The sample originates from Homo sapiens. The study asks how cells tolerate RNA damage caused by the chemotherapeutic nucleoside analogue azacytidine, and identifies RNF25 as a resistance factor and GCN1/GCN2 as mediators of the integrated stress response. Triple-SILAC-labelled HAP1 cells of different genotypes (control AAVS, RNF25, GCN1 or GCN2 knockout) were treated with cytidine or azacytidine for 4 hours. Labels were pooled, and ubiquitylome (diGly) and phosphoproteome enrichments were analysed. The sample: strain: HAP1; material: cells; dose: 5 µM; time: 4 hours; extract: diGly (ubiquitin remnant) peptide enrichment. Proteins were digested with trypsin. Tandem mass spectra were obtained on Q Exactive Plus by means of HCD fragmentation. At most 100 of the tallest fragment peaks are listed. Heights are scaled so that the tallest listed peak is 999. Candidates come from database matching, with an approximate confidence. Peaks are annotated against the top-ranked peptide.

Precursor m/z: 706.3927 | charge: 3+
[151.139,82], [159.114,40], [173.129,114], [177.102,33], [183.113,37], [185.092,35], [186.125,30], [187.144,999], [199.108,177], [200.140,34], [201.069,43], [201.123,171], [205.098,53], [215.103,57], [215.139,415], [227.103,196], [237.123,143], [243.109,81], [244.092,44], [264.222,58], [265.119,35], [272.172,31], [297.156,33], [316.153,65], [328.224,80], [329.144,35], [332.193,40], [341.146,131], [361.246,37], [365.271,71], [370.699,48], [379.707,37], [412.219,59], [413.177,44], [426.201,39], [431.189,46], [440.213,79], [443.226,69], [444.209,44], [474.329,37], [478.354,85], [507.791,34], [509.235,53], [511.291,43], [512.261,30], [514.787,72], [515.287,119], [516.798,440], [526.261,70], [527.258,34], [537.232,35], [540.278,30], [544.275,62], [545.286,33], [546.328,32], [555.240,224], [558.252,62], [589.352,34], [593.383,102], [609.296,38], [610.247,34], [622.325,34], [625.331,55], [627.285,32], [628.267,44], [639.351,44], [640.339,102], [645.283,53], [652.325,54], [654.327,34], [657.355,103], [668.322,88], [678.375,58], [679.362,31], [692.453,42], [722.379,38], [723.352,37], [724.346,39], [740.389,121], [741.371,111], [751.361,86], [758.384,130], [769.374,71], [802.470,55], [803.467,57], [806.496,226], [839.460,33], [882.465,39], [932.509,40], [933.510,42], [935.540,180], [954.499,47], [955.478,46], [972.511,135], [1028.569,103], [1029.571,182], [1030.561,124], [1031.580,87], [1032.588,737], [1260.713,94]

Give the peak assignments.
151.139 [y1 +K[Label:2H(4)]], 264.222 [y2 +L], 365.271 [y3 +T], 478.354 [y4 +I], 593.383 [y5 +D], 692.453 [y6 +V], 806.496 [y7 +N], 935.540 [y8 +E], 1032.588 [y9 +P], 516.798 [y9^2], 1260.713 [y11 +DI], 215.139 [b2 +TI], 328.224 [b3 +L], 657.355 [b6 +SNQ], 972.511 [b9 +TVD], 507.791 [y9-18^2], 511.291 [b5-18], 639.351 [b6-18], 640.339 [b6-17], 740.389 [b7-18], 741.371 [b7-17], 839.460 [b8-18], 954.499 [b9-18], 955.478 [b9-17], 187.144 [a2], 173.129 [int LS-28], 183.113 [int LS-18], 199.108 [int PE-28], 201.123 [int LS], 215.103 [int VD], 227.103 [int PE], 243.109 [int NQ], 244.092 [int EN], 316.153 [int TVD], 341.146 [int PEN], 431.189 [int SNQT], 440.213 [int PENV], 443.226 [int LSNQ], 444.209 [int QTVD], 555.240 [int PENVD]

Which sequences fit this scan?
TILSNQTVDIPENVDITLK[Label:2H(4)] - 0.99

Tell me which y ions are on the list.
y1, y2, y3, y4, y5, y6, y7, y8, y9 and y11.

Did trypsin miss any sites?
No site was missed.